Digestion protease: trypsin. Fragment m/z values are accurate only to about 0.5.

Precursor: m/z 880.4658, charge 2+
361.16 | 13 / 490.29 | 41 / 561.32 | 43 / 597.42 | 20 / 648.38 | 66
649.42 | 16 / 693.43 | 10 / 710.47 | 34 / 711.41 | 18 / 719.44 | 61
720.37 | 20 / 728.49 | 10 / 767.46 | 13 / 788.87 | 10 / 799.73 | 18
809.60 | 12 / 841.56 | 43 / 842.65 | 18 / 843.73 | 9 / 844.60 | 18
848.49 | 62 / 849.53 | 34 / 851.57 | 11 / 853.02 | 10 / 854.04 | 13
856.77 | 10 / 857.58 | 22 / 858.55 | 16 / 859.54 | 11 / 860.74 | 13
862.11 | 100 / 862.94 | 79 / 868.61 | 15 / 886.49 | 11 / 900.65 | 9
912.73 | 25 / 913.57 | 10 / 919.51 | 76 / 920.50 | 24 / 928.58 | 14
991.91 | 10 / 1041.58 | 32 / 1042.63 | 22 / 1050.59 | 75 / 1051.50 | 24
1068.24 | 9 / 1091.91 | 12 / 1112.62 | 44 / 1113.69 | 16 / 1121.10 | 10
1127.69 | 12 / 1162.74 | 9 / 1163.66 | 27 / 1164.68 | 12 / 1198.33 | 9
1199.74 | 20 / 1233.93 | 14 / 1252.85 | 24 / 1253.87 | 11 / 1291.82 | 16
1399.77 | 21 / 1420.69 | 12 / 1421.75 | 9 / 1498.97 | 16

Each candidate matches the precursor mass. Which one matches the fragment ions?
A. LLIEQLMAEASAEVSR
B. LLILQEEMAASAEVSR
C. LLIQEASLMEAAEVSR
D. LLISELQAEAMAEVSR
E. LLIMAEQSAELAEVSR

Selected: A, LLIEQLMAEASAEVSR. Matched b and y ion counts: 21 for A, 14 for B, 12 for C, 12 for D and 11 for E.

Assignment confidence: 0.99
Ion assignments:
* 361.16 = y3
* 490.29 = y4
* 561.32 = y5
* 597.42 = b5
* 648.38 = y6
* 649.42 = y6 isotope
* 693.43 = b6-NH3
* 710.47 = b6
* 711.41 = b6 isotope
* 719.44 = y7
* 720.37 = y7 isotope
* 767.46 = y14^2
* 841.56 = b7
* 842.65 = b7 isotope
* 848.49 = y8
* 849.53 = y8 isotope
* 919.51 = y9
* 920.50 = y9 isotope
* 1041.58 = b9
* 1042.63 = b9 isotope
* 1050.59 = y10
* 1051.50 = y10 isotope
* 1112.62 = b10
* 1113.69 = b10 isotope
* 1163.66 = y11
* 1164.68 = y11 isotope
* 1199.74 = b11
* 1291.82 = y12
* 1399.77 = b13
* 1420.69 = y13
* 1421.75 = y13 isotope
* 1498.97 = b14